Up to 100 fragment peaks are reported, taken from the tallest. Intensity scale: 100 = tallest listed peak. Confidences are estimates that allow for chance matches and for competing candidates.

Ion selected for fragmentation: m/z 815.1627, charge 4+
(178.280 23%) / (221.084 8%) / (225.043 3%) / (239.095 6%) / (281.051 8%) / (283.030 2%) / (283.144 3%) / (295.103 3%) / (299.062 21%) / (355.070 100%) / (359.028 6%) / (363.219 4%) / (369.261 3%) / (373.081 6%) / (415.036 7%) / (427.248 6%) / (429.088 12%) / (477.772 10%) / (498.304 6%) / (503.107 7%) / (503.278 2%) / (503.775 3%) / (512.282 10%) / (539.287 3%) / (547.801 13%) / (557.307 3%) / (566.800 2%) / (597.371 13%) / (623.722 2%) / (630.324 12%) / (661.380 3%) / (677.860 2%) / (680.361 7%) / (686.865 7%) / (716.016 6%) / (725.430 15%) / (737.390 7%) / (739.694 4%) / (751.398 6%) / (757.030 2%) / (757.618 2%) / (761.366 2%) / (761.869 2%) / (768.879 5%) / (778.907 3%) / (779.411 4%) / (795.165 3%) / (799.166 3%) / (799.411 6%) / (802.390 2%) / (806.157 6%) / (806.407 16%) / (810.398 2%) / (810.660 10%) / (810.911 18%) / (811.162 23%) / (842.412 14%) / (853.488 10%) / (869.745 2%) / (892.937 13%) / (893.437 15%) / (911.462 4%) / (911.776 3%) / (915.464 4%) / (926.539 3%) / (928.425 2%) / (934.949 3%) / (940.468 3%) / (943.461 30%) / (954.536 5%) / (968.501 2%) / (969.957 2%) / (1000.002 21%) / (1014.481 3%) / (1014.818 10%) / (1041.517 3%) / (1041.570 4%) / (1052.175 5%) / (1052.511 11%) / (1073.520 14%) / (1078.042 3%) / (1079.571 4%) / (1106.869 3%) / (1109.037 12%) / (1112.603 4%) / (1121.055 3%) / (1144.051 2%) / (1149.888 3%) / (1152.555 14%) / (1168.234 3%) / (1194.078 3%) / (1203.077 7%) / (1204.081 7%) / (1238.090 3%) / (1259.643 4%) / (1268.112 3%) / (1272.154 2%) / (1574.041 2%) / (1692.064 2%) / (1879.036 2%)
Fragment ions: 661.380: y5 | 1079.571: y9 | 768.879: y13^2 | 842.412: y14^2 | 892.937: y15^2 | 943.461: y16^2 | 1000.002: y17^2 | 1073.520: y18^2 | 716.016: y18^3 | 1109.037: y19^2 | 739.694: y19^3 | 1152.555: y20^2 | 1203.077: y21^2 | 802.390: y21^3 | 369.261: b3 | 498.304: b4 | 597.371: b5 | 725.430: b6 | 363.219: b6^2 | 853.488: b7 | 427.248: b7^2 | 954.536: b8 | 477.772: b8^2 | 1041.570: b9 | 1112.603: b10 | 1259.643: b11 | 630.324: b11^2 | 686.865: b12^2 | 737.390: b13^2 | 911.462: y16-64^2 | 934.949: y16-17^2 | 1041.517: y18-64^2 | 1144.051: y20-17^2 | 1194.078: y21-18^2 | 512.282: b9-18^2 | 547.801: b10-18^2 | 677.860: b12-18^2 | 778.907: b14-18^2 | 926.539: a8 | 799.166: p-64^4 | 810.660: p-18^4 | 810.911: p-17^4 | 779.411: b14-18^2 iso1 | 799.411: p-64^4 iso1 | 811.162: p-17^4 iso1 | 893.437: y15^2 iso1
Plausible peptides:
#1 RLVEVQQTSAM(ox)LTTFNEVDM(ox)TAVMNLRK - 90%
#2 RLVEVQQTSAM(ox)LTTFNEVDMTAVM(ox)NLRK - 5%
Formula: C137H233N39O46S3; Monoisotopic mass: 3256.6254 Da; Error: -1.1 ppm; Cleavages seen: 15 of 27; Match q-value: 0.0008; Species: Bacillus subtilis; Residues whose order the peaks leave open: R1-V3, N16-D19, M20-V23, M24-K28

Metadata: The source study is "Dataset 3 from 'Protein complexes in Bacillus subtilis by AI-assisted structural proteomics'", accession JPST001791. The sample derives from Bacillus subtilis subsp. subtilis str. 168. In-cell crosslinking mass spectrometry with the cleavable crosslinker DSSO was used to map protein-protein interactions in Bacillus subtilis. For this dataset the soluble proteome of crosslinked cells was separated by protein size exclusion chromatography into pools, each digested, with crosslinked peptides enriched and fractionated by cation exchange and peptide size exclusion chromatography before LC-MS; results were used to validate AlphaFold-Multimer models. Conditions of this sample: strain: 168; material: cells, soluble proteome; treatment: in-cell crosslinking with DSSO; extract: crosslinked peptides enriched by cation exchange and size exclusion chromatography. The protease used was trypsin. MS/MS acquired on Orbitrap Fusion Lumos.